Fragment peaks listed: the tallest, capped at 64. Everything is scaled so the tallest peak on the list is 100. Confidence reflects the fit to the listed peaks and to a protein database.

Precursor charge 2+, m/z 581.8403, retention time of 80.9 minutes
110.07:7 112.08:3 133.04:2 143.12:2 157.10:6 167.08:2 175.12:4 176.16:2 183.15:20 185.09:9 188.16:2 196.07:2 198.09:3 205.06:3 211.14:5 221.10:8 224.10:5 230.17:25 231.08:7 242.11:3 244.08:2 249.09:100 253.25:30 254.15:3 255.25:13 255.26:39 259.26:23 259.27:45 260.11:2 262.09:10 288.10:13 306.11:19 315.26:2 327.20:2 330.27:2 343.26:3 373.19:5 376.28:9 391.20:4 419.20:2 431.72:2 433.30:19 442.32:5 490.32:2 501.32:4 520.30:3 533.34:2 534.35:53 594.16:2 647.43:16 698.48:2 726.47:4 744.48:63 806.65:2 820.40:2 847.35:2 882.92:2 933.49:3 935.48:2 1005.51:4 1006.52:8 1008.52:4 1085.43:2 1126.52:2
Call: M[Oxidation]TGLPITGK[TMT6plex]
Posterior probability: 0.99
Modifications: oxidation on M1 and a TMT 6/10/11-plex tag on K9
Elemental formula: C48[13C]4H92N11[15N]O15S
Theoretical neutral mass: 1161.6630 Da
Precursor mass error: +2.6 ppm
Matched intensity: 58%
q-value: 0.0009
Precursor neutral mass: 1161.666 Da
Residues the ladder does not order: M1-T2
Fragment matches: y1 376.28 | y2 433.30 | y3 534.35 | y4 647.43 | y5 744.48 | b2 249.09 | b3 306.11 | b4 419.20 | y5-H2O 726.47 | b2-CH4SO 185.09 | b2-H2O 231.08 | b3-CH4SO 242.11 | b3-H2O 288.10 | a2 221.10 | a4 391.20 | int LP-CO 183.15 | int LP 211.14 | cleaved tag 230.17

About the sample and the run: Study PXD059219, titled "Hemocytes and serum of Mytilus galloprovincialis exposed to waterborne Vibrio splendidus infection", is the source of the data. The biological source of the sample is Mytilus galloprovincialis. Hemolymph pools centrifuged into hemocytes and serum; urea/thiourea/CHAPS lysis, acetone precipitation, TCEP/IAA, trypsin digestion; TMT-10plex labelling (5 control, 5 infected), high-pH reversed-phase fractionation into 8 fractions; nanoLC-MS/MS on LTQ-Orbitrap Elite. The proteins were cleaved with trypsin. MS/MS acquired on LTQ Orbitrap Elite.